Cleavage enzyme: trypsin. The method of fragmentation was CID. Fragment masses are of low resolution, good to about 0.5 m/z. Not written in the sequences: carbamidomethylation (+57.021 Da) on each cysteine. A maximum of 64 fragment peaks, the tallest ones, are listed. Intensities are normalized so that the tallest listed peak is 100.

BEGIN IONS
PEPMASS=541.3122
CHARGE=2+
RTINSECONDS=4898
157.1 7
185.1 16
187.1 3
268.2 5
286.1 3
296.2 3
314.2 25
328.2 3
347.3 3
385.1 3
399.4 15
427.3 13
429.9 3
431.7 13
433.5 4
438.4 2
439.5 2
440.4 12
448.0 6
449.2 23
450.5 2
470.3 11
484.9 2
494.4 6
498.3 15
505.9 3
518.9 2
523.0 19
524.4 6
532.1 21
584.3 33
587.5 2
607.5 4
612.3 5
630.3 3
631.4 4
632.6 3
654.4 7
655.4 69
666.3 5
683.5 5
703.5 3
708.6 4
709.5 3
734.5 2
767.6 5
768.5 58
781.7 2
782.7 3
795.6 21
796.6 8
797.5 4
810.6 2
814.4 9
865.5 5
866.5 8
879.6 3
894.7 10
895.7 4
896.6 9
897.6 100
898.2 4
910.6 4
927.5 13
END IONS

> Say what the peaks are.
y(2) +LK[Label:13C(6)15N(2)] 268.2, y(3) +M 399.4, y(4) +A 470.3, y(5) +N 584.3, y(6) +A 655.4, y(6)^2 328.2, y(7) +I 768.5, y(8) +E 897.6, y(8)^2 449.2, y(9)^2 +I 505.9, b(2) +AI 185.1, b(3) +E 314.2, b(4) +I 427.3, b(5) +A 498.3, b(6) +N 612.3, b(7) +A 683.5, b(8) +M 814.4, b(9) +L 927.5, y(8)-H2O 879.6, y(8)-H2O^2 440.4, b(3)-H2O 296.2, b(7)-NH3 666.3, b(9)-NH3 910.6, a(2) 157.1, parent-H2O^2 532.1

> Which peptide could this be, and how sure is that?
AIEIANAMLK[Label:13C(6)15N(2)] (0.99)

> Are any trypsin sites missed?
It has none.